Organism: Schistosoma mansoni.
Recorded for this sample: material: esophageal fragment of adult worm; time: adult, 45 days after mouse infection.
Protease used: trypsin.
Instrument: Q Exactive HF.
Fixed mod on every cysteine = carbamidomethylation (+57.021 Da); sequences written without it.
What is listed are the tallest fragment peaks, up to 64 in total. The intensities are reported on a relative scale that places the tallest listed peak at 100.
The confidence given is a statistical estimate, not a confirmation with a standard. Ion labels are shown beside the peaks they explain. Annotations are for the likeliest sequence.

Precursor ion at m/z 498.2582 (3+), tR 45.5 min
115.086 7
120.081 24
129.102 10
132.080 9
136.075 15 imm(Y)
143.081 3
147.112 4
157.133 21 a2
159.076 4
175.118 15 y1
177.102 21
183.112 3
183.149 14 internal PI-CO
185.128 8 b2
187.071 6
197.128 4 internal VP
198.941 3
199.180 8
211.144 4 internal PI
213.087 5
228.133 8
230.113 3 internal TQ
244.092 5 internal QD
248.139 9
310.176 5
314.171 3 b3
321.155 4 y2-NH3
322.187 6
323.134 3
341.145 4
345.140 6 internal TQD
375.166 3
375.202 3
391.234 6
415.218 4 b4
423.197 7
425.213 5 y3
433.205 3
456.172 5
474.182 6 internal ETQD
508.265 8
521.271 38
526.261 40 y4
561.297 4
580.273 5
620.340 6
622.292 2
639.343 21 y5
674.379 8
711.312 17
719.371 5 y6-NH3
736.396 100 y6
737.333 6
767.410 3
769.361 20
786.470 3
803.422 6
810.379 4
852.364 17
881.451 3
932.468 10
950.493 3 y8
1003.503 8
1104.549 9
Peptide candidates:
* AIETQDVPITSYR (0.99)
Mods: none | Elemental formula: C65H105N17O23 | Share of listed intensity explained: 45% | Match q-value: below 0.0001
Probably co-isolated: INFVPNYK/2 at m/z 497.77, with y1 147.112, b2 228.133, y2 310.176, b3 375.202, y4 521.271, y5 620.340, y6 767.410, y7 881.451